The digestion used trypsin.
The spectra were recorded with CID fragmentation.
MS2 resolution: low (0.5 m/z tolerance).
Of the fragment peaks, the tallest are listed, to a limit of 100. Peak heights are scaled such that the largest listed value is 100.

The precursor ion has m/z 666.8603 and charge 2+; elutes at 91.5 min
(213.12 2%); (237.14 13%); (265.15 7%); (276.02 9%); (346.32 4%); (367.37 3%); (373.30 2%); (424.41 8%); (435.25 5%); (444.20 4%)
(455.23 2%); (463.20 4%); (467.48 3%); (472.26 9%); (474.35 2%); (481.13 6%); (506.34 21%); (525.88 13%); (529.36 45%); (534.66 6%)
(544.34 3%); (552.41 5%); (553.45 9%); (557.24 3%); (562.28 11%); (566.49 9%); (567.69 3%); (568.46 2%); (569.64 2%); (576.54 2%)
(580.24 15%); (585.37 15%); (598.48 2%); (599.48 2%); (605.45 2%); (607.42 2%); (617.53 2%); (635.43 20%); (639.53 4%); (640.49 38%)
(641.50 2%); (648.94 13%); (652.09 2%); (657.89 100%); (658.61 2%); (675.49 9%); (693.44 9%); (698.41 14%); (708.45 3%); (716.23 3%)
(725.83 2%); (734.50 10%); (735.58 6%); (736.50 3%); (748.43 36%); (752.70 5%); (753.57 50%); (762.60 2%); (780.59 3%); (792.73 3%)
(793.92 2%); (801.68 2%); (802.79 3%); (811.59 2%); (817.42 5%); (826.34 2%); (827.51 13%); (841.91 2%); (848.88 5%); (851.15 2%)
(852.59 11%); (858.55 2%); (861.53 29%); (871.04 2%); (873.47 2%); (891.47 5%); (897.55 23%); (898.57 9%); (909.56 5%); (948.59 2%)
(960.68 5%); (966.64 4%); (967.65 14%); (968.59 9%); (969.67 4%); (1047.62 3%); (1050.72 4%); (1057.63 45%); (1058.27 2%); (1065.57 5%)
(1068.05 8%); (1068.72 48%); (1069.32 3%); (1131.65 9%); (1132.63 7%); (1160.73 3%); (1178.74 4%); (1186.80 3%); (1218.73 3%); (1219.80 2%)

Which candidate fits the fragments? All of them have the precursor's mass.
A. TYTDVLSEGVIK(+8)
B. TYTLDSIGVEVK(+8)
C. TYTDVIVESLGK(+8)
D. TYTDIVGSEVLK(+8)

Answer: A
Series b and y, matched ions: 18 for A, 8 for B, 12 for C and 12 for D.

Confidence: very strong
Fragment matches: [(367.37, "y3 +VIK(+8)"), (424.41, "y4 +G"), (553.45, "y5 +E"), (640.49, "y6 +S"), (753.57, "y7 +L"), (852.59, "y8 +V"), (967.65, "y9 +D"), (1068.72, "y10 +T"), (265.15, "b2 +TY"), (580.24, "b5 +TDV"), (693.44, "b6 +L"), (780.59, "b7 +S"), (909.56, "b8 +E"), (966.64, "b9 +G"), (1065.57, "b10 +V"), (1178.74, "b11 +I"), (1050.72, "y10-H2O"), (525.88, "y10-H2O++"), (463.20, "b4-H2O"), (562.28, "b5-H2O"), (675.49, "b6-H2O"), (891.47, "b8-H2O"), (1047.62, "b10-H2O"), (1160.73, "b11-H2O"), (237.14, "a2"), (552.41, "a5"), (657.89, "parent-H2O++"), (641.50, "y6 M+1"), (968.59, "y9 M+1")]